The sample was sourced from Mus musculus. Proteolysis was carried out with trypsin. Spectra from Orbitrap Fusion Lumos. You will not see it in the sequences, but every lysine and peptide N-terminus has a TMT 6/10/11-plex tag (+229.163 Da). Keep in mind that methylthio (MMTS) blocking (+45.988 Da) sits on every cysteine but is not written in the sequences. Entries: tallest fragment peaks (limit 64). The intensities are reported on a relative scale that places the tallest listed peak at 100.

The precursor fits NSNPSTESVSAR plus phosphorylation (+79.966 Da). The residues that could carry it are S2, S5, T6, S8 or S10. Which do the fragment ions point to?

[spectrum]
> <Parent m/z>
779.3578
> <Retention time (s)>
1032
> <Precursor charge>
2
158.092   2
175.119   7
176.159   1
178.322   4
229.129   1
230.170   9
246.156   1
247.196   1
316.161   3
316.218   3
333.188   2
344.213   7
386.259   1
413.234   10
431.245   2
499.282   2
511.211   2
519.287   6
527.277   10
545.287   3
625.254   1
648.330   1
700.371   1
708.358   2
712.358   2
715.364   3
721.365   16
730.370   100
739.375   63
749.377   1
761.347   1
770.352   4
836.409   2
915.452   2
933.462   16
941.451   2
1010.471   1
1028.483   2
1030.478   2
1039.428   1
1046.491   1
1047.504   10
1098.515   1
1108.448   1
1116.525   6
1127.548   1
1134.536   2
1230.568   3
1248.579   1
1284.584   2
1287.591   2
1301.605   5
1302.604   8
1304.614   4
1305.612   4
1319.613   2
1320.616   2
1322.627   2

Supporting ion data: b(2) at 511.211, y(9) at 933.462 and y(10) at 1047.504. Fit: S2, not S5. Judged by b(2) at 511.211, y(9) at 933.462 and y(10) at 1047.504, the fit is to S2 and not to T6. Agreement with y(5) at 519.287, y(9) at 933.462 and y(10) at 1047.504 is found for S2 but not for S8. The modified residue is S2: NS(+79.97)NPSTESVSAR.

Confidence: secure
Annotation: 158.092 -> y(1)-NH3; 175.119 -> y(1); 229.129 -> y(2)-NH3; 230.170 -> tag ion; 246.156 -> y(2); 316.161 -> y(3)-NH3; 316.218 -> a(1); 333.188 -> y(3); 344.213 -> b(1); 413.234 -> b(2)-H3PO4; 511.211 -> b(2); 519.287 -> y(5); 527.277 -> b(3)-H3PO4; 625.254 -> b(3); 648.330 -> y(6); 730.370 -> prec-H3PO4++; 749.377 -> y(7); 770.352 -> prec-H2O++; 836.409 -> y(8); 915.452 -> y(9)-H2O; 933.462 -> y(9); 941.451 -> b(7)-H3PO4; 1028.483 -> b(8)-H3PO4; 1030.478 -> y(10)-NH3; 1039.428 -> b(7); 1047.504 -> y(10); 1108.448 -> b(8)-H2O; 1116.525 -> y(11)-H3PO4; 1127.548 -> b(9)-H3PO4